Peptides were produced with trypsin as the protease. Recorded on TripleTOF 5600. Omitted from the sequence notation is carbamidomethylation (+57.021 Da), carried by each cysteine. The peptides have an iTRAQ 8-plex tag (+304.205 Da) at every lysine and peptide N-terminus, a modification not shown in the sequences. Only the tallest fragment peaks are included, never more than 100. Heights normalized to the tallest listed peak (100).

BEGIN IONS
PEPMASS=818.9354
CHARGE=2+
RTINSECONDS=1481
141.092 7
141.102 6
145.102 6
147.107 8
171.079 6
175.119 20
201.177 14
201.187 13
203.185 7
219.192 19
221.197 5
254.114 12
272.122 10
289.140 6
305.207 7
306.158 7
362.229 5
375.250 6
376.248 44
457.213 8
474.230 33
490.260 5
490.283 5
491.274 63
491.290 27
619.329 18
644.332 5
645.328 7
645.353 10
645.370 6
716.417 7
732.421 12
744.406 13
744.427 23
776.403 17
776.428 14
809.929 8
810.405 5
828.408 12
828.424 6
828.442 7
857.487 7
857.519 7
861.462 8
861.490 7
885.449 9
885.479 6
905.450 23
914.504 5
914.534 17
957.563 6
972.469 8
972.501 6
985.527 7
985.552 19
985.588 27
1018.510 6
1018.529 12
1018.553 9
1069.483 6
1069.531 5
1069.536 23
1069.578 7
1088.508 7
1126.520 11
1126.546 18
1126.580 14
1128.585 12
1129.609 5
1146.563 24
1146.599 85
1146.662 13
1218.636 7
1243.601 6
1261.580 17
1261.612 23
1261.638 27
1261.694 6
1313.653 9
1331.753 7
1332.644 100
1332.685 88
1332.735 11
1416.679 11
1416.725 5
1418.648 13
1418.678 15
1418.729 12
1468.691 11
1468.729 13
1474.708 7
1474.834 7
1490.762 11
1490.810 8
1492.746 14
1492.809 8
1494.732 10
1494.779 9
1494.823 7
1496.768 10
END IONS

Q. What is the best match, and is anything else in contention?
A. ADQIETQQLMR - 99%

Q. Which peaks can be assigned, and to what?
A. y1+ +R (175.119); y2+ +M (306.158); y6+ (776.403); y7+ +E (905.450); y8+ +I (1018.529); y9+ +Q (1146.599); y10+ +D (1261.612); b1+ +A (376.248); b2+ +D (491.274); b3+ +Q (619.329); b4+ +I (732.421); b5+ +E (861.462); b8+ +TQQ (1218.636); y9-H2O+ (1128.585); y10-H2O+ (1243.601); p-H2O++ (809.929)

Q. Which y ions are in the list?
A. y1, y2, y6, y7, y8, y9 and y10.

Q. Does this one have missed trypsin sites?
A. Count: 0.

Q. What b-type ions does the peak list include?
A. b1, b2, b3, b4, b5 and b8.

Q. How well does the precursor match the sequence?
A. Taking 818.9351 as the calculated m/z, the error equals +0.3 ppm.